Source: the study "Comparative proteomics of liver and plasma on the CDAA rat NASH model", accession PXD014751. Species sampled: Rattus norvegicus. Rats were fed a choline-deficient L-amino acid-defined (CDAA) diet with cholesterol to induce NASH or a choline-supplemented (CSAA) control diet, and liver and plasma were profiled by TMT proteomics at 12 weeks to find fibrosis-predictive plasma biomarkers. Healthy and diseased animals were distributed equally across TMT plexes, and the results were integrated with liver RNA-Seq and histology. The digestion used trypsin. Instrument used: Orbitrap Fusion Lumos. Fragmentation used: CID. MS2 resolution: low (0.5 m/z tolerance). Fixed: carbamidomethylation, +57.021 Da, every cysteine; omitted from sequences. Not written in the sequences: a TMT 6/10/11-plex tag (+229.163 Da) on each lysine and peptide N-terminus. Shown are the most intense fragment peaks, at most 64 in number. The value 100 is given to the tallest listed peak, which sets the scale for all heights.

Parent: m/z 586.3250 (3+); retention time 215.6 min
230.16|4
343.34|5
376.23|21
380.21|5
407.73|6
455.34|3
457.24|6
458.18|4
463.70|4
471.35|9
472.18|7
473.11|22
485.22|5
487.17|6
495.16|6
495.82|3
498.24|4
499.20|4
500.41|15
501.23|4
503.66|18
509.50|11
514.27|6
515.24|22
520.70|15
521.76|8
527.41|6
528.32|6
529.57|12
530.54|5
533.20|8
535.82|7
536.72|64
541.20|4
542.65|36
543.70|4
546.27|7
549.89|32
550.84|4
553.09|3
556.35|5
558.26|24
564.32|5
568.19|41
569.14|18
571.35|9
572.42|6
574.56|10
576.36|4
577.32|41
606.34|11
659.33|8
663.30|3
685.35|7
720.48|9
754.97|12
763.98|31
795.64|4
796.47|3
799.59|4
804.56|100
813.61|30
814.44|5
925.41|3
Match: LGDAVEQGVINNSVL
Conf.: 0.90
Modified residues: only the fixed ones; Elemental formula: C73[13C]4H130N19[15N]O26; Calculated monoisotopic mass: 1755.9570 Da; Matched intensity: 38%; Backbone bonds with an ion: 9 of 14; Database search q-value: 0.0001; Protein match: Glycine--tRNA ligase (Gars1, Q5I0G4); Position in protein: 381-395; Neutral mass: 1755.953 Da; Termini: one end was not made by the enzyme; Order taken from the database: G2-D3, A4-V5, E6-G8
Fragment ions:
  546.27 y5
  659.33 y6
  343.34 b1
  515.24 b3
  685.35 b5
  500.41 b8++
  549.89 b9++
  606.34 b10++
  720.48 b12++
  763.98 b13++
  813.61 b14++
  754.97 b13-H2O++
  804.56 b14-H2O++
  558.26 a4